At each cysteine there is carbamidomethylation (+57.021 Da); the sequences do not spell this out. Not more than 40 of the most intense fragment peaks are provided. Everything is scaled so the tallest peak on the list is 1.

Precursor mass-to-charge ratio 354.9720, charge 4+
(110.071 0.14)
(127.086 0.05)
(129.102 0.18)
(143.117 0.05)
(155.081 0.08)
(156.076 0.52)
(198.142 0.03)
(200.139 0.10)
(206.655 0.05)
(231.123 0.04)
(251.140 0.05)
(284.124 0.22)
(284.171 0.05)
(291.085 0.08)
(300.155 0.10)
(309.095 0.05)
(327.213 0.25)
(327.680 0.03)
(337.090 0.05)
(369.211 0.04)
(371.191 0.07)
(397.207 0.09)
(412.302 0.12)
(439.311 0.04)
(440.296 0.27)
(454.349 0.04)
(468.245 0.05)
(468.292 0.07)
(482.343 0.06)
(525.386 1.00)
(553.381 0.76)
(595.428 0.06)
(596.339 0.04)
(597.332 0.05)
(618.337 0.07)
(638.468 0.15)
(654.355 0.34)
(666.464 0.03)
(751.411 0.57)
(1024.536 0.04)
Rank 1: AVRLLLPGELAKH [near certain, 99%]
PTMs: none | Formula: C65H113N19O16 | Mass error: -1.7 ppm | Cleavages seen: 9 of 12 | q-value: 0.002
Matched peaks:
  110.071 imm H
  127.086 int PG-CO
  143.117 a2
  155.081 int PG
  156.076 y1
  200.139 int AK
  251.140 y7^3+
  284.124 int PGE
  284.171 y2
  300.155 int GEL
  327.213 b3
  327.680 y6^2+
  371.191 int GELA
  397.207 int LPGE
  412.302 a4
  440.296 b4
  468.245 int PGELA
  468.292 y4
  482.343 int VRLL
  525.386 a5
  553.381 b5
  596.339 int PGELAK
  597.332 y5
  638.468 a6
  654.355 y6
  666.464 b6
  751.411 y7

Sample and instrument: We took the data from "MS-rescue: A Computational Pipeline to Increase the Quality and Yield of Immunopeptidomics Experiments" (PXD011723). The analysed material came from Homo sapiens. Sample conditions: strain: Jurkat; material: cells; health: T-cell acute lymphoblastic leukemia; treatment: lysis with sodium deoxycholate; dose: 0.25% (w/v); extract: HLA class I immunoprecipitation (W6/32); fraction: pooled even fractions. Enzyme: none (no digestion step). Spectra were acquired on Orbitrap Fusion Lumos.